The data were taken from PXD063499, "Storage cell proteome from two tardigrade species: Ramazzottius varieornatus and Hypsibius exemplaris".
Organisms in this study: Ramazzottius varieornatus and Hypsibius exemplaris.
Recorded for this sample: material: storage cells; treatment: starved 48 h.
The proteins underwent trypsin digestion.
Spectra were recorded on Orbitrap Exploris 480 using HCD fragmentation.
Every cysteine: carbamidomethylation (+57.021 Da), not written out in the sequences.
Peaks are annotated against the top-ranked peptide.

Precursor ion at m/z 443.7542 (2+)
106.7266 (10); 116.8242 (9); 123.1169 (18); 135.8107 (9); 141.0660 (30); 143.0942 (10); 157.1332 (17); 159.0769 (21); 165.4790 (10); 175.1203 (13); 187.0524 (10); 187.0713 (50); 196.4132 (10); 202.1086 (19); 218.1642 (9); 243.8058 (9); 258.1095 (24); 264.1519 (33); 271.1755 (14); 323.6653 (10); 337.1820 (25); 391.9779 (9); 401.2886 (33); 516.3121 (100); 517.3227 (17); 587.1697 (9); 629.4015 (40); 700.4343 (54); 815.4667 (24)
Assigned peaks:
y1 +R 175.1203
y3 +IL 401.2886
y4 +D 516.3121
y5 +L 629.4015
y6 +A 700.4343
y7 +D 815.4667
b2 +AD 187.0713
b3 +A 258.1095
y2-NH3 271.1755
a2 159.0769
Interpretation: ADALDILR [0.99]
PTMs: none | Molecular formula: C38H67N11O13 | Monoisotopic mass: 885.4920 Da | Precursor mass error: +2.1 ppm | Matched intensity: 58% | Bonds covered: 6 of 7 | Protein match: Importin-5 (BV898_17753, A0A9X6NIH5) | Species: Hypsibius exemplaris | Neutral mass: 885.494 Da | Order not fixed by the main ion series: none